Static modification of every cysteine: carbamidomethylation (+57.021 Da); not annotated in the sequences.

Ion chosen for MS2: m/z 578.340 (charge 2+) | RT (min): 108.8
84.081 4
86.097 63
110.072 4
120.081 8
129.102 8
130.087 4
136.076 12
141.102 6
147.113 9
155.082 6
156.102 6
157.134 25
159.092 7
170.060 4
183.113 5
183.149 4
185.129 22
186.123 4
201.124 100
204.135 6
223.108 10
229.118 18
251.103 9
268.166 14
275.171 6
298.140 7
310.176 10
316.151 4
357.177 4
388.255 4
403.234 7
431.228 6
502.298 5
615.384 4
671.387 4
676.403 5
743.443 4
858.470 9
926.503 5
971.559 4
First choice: LAIDQLNLAGK
P(correct): 99%
Modified residues: none
Molecular formula: C51H90N14O16
Matched intensity: 41%
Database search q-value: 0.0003
Source protein: Probable phosphoglycerate kinase (pgk-1, P91427)
Protein positions: 7-17
Ion assignments: 84.081 is imm K-NH3, 86.097 is imm L/I, 129.102 is y1-H2O, 130.087 is y1-NH3, 147.113 is y1, 157.134 is a2, 185.129 is b2, 186.123 is y2-H2O, 204.135 is y2, 275.171 is y3, 357.177 is IDQ internal, 388.255 is y4, 502.298 is y5, 615.384 is y6, 743.443 is y7, 858.470 is y8, 971.559 is y9

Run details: Species listed for the study: Caenorhabditis elegans and Homo sapiens. The proteins underwent trypsin digestion. Spectra from Q Exactive HF, fragmentation method HCD.